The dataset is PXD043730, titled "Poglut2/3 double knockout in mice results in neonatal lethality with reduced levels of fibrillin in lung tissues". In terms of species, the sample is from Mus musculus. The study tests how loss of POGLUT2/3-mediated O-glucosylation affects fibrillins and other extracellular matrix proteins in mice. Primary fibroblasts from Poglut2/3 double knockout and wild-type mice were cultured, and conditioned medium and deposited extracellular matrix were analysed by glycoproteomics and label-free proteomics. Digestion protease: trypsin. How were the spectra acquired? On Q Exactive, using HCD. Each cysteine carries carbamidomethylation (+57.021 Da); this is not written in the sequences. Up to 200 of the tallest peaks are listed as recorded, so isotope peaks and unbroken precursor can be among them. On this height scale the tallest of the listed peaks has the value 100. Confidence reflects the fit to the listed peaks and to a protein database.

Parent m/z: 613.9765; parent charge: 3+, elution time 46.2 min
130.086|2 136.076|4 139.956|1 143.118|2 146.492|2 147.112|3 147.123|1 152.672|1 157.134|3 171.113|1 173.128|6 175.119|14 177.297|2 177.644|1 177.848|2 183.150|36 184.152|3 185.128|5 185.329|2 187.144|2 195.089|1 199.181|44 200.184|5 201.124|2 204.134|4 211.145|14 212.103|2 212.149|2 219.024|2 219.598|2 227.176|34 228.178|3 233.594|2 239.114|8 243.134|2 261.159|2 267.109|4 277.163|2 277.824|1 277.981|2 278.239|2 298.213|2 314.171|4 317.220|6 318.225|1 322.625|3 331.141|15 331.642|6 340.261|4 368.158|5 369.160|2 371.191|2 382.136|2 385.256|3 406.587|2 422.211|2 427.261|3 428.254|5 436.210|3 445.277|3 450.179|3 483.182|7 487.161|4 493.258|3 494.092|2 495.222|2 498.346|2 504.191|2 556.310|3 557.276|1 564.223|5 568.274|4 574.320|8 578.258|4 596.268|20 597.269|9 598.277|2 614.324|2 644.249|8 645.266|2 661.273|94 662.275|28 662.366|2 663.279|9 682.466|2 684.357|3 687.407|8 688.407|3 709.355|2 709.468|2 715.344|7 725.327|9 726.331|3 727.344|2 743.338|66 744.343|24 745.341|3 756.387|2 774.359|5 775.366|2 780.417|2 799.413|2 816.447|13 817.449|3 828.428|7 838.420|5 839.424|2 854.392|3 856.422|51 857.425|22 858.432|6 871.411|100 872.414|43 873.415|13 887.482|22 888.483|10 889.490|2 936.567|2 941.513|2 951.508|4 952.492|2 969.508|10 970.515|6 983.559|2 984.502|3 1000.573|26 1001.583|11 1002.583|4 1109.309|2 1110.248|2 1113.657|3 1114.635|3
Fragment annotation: 175.119 y1; 450.179 y3; 564.223 y4; 661.273 y5; 331.141 y5++; 774.359 y6; 871.411 y7; 436.210 y7++; 984.502 y8; 239.114 b2; 368.158 b3; 483.182 b4; 596.268 b5; 743.338 b6; 856.422 b7; 969.508 b8; 644.249 y5-NH3; 322.625 y5-NH3++; 854.392 y7-NH3; 578.258 b5-H2O; 725.327 b6-H2O; 838.420 b7-H2O; 568.274 a5; 715.344 a6; 828.428 a7; 941.513 a8; 183.150 int. IP-CO; 199.181 int. II-CO; 211.145 int. IP; 212.103 int. PN; 227.176 int. II; 261.159 int. LF; 267.109 int. HE; 382.136 int. HED; 487.161 int. PNCD; 495.222 int. HEDL; 184.152 int. IP-CO 13C; 200.184 int. II-CO 13C; 212.149 int. IP 13C; 228.178 int. II 13C; 331.642 y5++ 13C; 369.160 b3 13C; 597.269 b5 13C; 598.277 b5 13C2; 662.275 y5 13C; 663.279 y5 13C2; 726.331 b6-H2O 13C; 744.343 b6 13C; 745.341 b6 13C2; 775.366 y6 13C; 839.424 b7-H2O 13C; 857.425 b7 13C; 858.432 b7 13C2; 872.414 y7 13C; 873.415 y7 13C2; 970.515 b8 13C
Possible identities:
1. THEDLFIIPIPNCDR (firm)
Formula: C81H126N22O25S; Explained intensity: 75%; Backbone bonds with an ion: 12 of 14; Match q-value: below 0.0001; Source protein: Insulin-like growth factor-binding protein 4 (Igfbp4, P47879); Protein positions: 188-202; Taxon: Mus musculus; Measured neutral mass: 1838.908 Da